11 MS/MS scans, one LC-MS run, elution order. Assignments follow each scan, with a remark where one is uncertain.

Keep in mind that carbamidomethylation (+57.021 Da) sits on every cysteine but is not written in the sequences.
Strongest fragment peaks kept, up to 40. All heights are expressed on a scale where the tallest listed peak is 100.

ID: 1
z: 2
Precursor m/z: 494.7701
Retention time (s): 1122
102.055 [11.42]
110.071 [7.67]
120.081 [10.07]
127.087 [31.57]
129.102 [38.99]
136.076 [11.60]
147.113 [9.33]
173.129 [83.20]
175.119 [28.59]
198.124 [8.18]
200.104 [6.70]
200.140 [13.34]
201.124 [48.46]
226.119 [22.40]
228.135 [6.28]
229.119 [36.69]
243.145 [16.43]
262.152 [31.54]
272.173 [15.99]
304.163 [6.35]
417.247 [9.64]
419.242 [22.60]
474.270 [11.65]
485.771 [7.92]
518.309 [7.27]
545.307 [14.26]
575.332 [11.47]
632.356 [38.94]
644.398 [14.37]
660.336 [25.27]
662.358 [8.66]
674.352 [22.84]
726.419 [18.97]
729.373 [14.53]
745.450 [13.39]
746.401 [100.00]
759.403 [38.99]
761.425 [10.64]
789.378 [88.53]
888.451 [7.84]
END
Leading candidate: [+43.0058]-AKNGGVFPR
Probability correct: 45%
Lower-ranked matches: AK[+43.0058]NGGVFPR (45%)
Too few site-determining ions to place the modification firmly.
Peaks accounted for (top candidate):
| m/z | ion |
|---|---|
| 746.401 | y7 |
| 632.356 | y6 |
| 175.119 | y1 |
| 419.242 | y3 |
| 226.119 | b2-NH3 |
| 243.145 | b2 |
| 272.173 | y2 |
| 729.373 | y7-NH3 |
| 575.332 | y5 |
| 120.081 | imm. F |
| 485.771 | prec-H2O^2+ |
| 518.309 | y4 |

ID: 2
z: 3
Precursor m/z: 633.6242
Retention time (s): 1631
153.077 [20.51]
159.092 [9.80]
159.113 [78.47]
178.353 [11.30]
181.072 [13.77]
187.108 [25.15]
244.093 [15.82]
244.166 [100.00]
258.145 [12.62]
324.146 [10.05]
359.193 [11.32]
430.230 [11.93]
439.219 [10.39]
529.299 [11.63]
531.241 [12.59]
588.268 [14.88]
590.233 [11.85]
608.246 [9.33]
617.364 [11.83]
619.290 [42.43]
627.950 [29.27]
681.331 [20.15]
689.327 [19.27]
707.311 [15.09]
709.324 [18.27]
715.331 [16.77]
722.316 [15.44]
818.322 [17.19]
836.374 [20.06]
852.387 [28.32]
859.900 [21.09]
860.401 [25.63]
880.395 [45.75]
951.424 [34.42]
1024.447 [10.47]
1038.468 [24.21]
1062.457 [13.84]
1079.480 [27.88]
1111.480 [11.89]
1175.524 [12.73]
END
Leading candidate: [+43.0058]-HGGSGSVVHWHFEYEK
Probability correct: 40%
Peaks accounted for:
| m/z | ion |
|---|---|
| 627.950 | prec-NH3^3+ |
| 852.387 | y6 |
| 860.401 | y15^2+ isotope |
| 1038.468 | y7 |
| 859.900 | y15^2+ |
| 153.077 | a1 |
| 715.331 | y5 |
| 588.268 | y8^2+ |
| 181.072 | b1 |
| 1175.524 | y8 |
| 258.145 | y2-H2O |
| 439.219 | y3 |
| 159.092 | imm. W |

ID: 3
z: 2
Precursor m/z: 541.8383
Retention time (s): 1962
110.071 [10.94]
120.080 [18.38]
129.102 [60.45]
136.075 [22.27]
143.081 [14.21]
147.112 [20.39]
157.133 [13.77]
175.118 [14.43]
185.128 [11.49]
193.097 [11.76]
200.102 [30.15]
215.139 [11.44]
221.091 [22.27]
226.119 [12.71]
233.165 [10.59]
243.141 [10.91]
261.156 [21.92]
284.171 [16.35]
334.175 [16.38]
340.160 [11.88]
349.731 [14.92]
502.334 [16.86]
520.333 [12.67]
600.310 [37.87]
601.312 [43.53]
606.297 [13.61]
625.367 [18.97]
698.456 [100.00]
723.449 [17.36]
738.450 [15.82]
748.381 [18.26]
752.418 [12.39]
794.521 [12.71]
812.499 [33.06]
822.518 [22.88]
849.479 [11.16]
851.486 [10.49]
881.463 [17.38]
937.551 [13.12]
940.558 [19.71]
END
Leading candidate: [+43.0058]-IRPVLTVNK
Probability correct: 25%
Peaks accounted for:
| m/z | ion |
|---|---|
| 129.102 | a1 |
| 822.518 | b7 |
| 261.156 | y2 |
| 147.112 | y1 |
| 723.449 | b6 |
| 794.521 | a7 |

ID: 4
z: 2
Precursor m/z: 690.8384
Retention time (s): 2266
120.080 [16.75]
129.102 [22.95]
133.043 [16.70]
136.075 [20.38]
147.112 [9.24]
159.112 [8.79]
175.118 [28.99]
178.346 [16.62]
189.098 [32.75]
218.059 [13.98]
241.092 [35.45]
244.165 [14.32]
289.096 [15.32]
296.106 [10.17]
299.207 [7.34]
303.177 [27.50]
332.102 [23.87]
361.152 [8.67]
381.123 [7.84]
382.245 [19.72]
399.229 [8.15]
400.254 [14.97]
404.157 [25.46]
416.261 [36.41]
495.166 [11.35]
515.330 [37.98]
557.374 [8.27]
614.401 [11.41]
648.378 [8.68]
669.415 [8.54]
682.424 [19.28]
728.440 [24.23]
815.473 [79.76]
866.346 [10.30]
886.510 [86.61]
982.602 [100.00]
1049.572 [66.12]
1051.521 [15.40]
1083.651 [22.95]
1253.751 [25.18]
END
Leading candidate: [+43.0058]-AGCYASNVVIQR
Probability correct: 85%
Modified residues: carbamylation on the N-terminus; Precursor error: +0.5 ppm
Peaks accounted for:
| m/z | ion |
|---|---|
| 886.510 | y8 |
| 815.473 | y7 |
| 1049.572 | y9 |
| 515.330 | y4 |
| 416.261 | y3 |
| 175.118 | y1 |
| 303.177 | y2 |
| 728.440 | y6 |
| 332.102 | b3 |
| 136.075 | imm. Y |
| 133.043 | imm. C(cam) |
| 218.059 | GC internal |
| 614.401 | y5 |
| 495.166 | b4 |
| 866.346 | b8 |
| 381.123 | GCY internal |

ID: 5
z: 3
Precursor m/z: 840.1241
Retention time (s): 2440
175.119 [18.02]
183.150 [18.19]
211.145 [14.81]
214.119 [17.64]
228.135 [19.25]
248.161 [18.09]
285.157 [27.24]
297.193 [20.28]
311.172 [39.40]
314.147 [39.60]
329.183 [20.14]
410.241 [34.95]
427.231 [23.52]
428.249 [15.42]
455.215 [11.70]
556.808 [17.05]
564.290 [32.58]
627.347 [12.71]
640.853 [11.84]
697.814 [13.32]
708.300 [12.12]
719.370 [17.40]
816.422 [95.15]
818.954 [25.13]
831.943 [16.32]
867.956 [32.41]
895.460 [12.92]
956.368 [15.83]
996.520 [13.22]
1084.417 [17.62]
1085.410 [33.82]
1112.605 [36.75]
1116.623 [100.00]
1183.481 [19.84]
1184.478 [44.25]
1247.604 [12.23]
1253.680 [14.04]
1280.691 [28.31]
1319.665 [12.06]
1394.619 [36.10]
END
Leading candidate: [+43.0058]-ALTVVEKPVEEPAPAKPASASLDR
Probability correct: 40%
Peaks accounted for:
| m/z | ion |
|---|---|
| 816.422 | y8 |
| 311.172 | b3-H2O |
| 1112.605 | y11 |
| 410.241 | b4-H2O |
| 867.956 | y17^2+ |
| 1280.691 | y13 |
| 297.193 | PAK internal |
| 329.183 | b3 |
| 228.135 | b2 |
| 175.119 | y1 |
| 719.370 | y7 |
| 556.808 | y11^2+ |
| 428.249 | b4 |
| 996.520 | y19^2+ |
| 640.853 | y13^2+ |
| 455.215 | PVEE internal |

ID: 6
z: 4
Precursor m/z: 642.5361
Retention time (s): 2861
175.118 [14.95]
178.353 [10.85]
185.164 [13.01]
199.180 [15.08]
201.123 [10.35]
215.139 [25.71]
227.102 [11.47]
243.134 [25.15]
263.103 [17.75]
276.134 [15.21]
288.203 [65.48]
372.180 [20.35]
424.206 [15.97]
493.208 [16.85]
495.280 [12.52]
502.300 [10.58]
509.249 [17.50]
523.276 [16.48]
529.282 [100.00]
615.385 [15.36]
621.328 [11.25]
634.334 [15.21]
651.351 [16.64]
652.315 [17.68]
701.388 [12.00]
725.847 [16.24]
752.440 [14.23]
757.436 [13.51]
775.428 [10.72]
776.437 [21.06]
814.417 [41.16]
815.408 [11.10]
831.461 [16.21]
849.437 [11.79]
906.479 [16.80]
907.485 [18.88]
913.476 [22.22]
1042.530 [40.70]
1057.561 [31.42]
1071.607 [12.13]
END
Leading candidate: KNEHMTEDMFCDEFHLVDLR isolated at M+1
Probability correct: 90%
Modified residues: only the fixed ones
Peaks accounted for:
| m/z | ion |
|---|---|
| 288.203 | y2 |
| 652.315 | y10^2+ |
| 509.249 | b4 |
| 493.208 | b8^2+ |
| 725.847 | y11^2+ |
| 615.385 | y5 |
| 175.118 | y1 |
| 752.440 | y6 |
| 502.300 | y4 |

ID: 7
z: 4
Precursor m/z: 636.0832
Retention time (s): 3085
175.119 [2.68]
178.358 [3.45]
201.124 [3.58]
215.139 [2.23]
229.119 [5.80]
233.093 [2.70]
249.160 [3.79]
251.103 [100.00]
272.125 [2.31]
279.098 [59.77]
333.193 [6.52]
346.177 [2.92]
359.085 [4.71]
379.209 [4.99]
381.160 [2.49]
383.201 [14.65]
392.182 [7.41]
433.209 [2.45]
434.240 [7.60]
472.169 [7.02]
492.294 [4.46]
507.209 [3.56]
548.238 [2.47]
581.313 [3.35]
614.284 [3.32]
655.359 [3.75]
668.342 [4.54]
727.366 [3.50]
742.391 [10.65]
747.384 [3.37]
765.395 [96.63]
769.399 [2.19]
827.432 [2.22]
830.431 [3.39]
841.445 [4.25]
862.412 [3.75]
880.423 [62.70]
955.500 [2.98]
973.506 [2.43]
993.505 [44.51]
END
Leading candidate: EIKVECTIPKDDGTLVSYIGFR isolated at M+1
Probability correct: 90%
Modified residues: only the fixed ones
Peaks accounted for:
| m/z | ion |
|---|---|
| 742.391 | y6 |
| 379.209 | y3 |
| 492.294 | y4 |
| 655.359 | y5 |
| 727.366 | y13-NH3^2+ |
| 955.500 | b8-H2O |
| 175.119 | y1 |
| 973.506 | b8 |
| 215.139 | a2 |

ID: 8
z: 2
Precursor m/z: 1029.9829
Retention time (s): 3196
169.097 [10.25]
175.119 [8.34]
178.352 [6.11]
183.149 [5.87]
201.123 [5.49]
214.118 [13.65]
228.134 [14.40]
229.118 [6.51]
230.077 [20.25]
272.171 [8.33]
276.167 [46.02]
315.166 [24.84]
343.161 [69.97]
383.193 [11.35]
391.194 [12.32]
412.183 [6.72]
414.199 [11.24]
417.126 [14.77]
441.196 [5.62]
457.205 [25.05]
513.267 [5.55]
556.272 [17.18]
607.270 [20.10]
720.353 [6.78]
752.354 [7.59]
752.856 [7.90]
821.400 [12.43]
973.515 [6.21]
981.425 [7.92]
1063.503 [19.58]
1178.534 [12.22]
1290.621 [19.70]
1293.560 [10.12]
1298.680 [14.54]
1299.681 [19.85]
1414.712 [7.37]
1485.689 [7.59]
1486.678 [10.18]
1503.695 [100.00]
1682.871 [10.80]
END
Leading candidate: [+43.0058]-ADLNVPLDDNQTITDDTR
Probability correct: 90%
Modified residues: carbamylation on the N-terminus; Precursor error: +0.5 ppm
Peaks accounted for:
| m/z | ion |
|---|---|
| 1503.695 | y13 |
| 343.161 | b3 |
| 276.167 | y2 |
| 457.205 | b4 |
| 315.166 | a3 |
| 230.077 | b2 |
| 607.270 | y5 |
| 1063.503 | y9 |
| 556.272 | b5 |
| 228.134 | LN internal |
| 214.118 | NV internal |
| 821.400 | y7 |
| 391.194 | y3 |
| 1178.534 | y10 |
| 1486.678 | y13-NH3 |
| 1293.560 | y11 |
| 175.119 | y1 |
| 752.856 | y13^2+ isotope |
| 752.354 | y13^2+ |
| 1485.689 | y13-H2O |
| 720.353 | y6 |
| 229.118 | DL internal |
| 441.196 | PLDD internal |
| 201.123 | DL-CO internal |

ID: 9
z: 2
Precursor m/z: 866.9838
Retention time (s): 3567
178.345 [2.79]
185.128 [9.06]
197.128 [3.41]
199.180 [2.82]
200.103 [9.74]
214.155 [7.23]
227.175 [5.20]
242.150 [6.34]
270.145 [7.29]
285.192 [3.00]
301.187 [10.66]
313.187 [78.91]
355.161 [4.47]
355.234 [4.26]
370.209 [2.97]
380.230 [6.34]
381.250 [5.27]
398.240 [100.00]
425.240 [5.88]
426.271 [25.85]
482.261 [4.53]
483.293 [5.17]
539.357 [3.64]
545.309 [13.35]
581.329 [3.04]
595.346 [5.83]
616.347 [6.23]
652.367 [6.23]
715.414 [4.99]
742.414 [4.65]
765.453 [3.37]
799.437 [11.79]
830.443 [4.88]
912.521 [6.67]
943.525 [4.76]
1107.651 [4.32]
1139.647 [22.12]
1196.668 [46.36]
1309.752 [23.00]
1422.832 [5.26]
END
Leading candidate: no reliable match

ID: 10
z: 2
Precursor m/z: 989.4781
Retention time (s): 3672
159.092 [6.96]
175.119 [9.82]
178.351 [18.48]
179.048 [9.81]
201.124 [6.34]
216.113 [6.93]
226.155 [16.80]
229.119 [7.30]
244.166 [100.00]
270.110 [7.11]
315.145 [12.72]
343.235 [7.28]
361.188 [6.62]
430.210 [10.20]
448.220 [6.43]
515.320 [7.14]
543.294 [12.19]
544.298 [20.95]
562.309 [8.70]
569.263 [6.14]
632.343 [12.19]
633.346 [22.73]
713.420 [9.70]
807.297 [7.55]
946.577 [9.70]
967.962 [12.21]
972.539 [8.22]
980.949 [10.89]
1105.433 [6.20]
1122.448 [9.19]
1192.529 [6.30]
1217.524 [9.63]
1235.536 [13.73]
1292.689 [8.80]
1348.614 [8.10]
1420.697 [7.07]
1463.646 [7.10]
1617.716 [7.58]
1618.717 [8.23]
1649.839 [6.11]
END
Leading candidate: [+43.0058]-FCGFDHIDSLIDATVPK
Probability correct: 30%
Peaks accounted for:
| m/z | ion |
|---|---|
| 244.166 | y2 |
| 1235.536 | b10 |
| 980.949 | prec-NH3^2+ |
| 1217.524 | b10-H2O |
| 1122.448 | b9 |
| 1618.717 | b14-H2O isotope |
| 1348.614 | b11 |
| 1617.716 | b14-H2O |
| 807.297 | b6 |
| 343.235 | y3 |
| 515.320 | y5 |
| 1463.646 | b12 |

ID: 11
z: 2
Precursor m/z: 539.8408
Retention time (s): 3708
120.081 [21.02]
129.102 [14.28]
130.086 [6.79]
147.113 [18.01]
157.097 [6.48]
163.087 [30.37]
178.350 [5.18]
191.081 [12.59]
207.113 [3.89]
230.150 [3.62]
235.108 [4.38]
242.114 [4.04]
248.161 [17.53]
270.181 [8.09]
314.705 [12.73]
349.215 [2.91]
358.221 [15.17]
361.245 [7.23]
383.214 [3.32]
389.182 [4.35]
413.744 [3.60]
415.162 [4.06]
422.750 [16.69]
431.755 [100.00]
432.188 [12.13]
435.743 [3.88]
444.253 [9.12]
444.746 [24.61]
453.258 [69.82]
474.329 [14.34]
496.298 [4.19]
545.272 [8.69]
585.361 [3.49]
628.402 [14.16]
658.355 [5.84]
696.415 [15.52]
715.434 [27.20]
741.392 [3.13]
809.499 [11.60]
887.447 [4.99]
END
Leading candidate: [+43.0058]-LIISILAHR
Probability correct: 40%
Peaks accounted for:
| m/z | ion |
|---|---|
| 696.415 | y6 |
| 129.102 | a1 |
| 809.499 | y7 |
| 270.181 | b2 |
| 157.097 | b1 |
| 496.298 | y4 |
| 383.214 | y3 |

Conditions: Species sampled: Arabidopsis thaliana. Conditions of this sample: material: whole seedlings; time: 11 days old. Proteins were cut into peptides with trypsin. Instrument and fragmentation method: Orbitrap Fusion Lumos, HCD.